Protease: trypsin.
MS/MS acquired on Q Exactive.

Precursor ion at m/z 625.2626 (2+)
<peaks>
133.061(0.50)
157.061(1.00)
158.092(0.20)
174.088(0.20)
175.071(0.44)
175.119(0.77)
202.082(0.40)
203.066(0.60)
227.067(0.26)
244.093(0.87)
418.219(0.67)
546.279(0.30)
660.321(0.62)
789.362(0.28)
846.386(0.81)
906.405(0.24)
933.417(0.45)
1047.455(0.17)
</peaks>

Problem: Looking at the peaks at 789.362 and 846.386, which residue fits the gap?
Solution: Gap 57.024: glycine (G), residue mass 57.021.

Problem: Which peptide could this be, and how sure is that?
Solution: SDNSGENQGWR 99%

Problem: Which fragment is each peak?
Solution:
EN internal 244.093
y7+ 846.386
y1+ 175.119
y3+ 418.219
y5+ 660.321
b2+ 203.066
y8+ 933.417
a2+ 175.071
NS internal 202.082
y4+ 546.279
y6+ 789.362
NS-CO internal 174.088
y1-NH3+ 158.092
y9+ 1047.455

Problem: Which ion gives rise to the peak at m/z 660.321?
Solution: Ion y5+ is the peak at m/z 660.321: the last 5 residues (NQGWR), charge 1+.